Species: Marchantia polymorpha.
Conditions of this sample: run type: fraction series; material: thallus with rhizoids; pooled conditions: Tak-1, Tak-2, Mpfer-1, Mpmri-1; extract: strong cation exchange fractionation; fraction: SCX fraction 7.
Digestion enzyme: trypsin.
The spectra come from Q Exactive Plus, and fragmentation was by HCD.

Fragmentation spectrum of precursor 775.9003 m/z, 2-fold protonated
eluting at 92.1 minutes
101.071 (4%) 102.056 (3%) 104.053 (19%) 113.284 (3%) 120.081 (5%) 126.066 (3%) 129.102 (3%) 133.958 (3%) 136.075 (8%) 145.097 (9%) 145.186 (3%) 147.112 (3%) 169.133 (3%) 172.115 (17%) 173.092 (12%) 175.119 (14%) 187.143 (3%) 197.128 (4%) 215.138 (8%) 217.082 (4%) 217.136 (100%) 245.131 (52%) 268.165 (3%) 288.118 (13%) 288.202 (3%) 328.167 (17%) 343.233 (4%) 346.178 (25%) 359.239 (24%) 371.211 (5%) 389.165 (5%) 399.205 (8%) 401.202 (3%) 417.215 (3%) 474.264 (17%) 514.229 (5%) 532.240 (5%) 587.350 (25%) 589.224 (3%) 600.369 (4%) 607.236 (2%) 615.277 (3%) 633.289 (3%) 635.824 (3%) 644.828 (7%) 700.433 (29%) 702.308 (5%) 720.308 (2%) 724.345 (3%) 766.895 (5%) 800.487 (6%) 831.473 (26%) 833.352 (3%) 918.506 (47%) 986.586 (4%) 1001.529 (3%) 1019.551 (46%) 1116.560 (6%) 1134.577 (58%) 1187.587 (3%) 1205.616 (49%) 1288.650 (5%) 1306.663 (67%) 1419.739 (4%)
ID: MLTADTSMILDALR
Chance of being right: 99%
Other possibilities: -
Theoretical neutral mass: 1549.7844 Da | Precursor mass error: +1.1 ppm | Intensity explained: 88% | Backbone bonds with an ion: 13 of 13 | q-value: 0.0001 | From protein: HTH La-type RNA-binding domain-containing protein (AXG93_3932s1120, A0A176VHF9) | Protein positions: 539-552 | Protein's organism: Marchantia polymorpha | Neutral mass: 1549.786 Da
Annotated peaks:
- 104.053: M immonium
- 145.097: internal TA-CO
- 173.092: internal TA
- 175.119: y1
- 187.143: internal LT-CO
- 197.128: internal LT-H2O
- 215.138: internal LT
- 217.082: internal DT
- 217.136: a2
- 245.131: b2
- 288.118: internal TAD
- 288.202: y2
- 328.167: b3-H2O
- 346.178: b3
- 359.239: y3
- 389.165: internal TADT
- 399.205: b4-H2O
- 401.202: internal LTAD
- 417.215: b4
- 474.264: y4
- 514.229: b5-H2O
- 532.240: b5
- 587.350: y5
- 615.277: b6-H2O
- 633.289: b6
- 644.828: y12-H2O^2+
- 700.433: y6
- 702.308: b7-H2O
- 766.895: precursor-H2O^2+
- 831.473: y7
- 833.352: b8-H2O
- 918.506: y8
- 1019.551: y9
- 1116.560: y10-H2O
- 1134.577: y10
- 1205.616: y11
- 1288.650: y12-H2O
- 1306.663: y12
- 1419.739: y13
Another precursor seems to contribute: YEDNFDQLSNLSVSIVSAPVK (3+, m/z 775.73): y1 147.112, y3 343.233, y6 600.369, y8 800.487, y10 986.586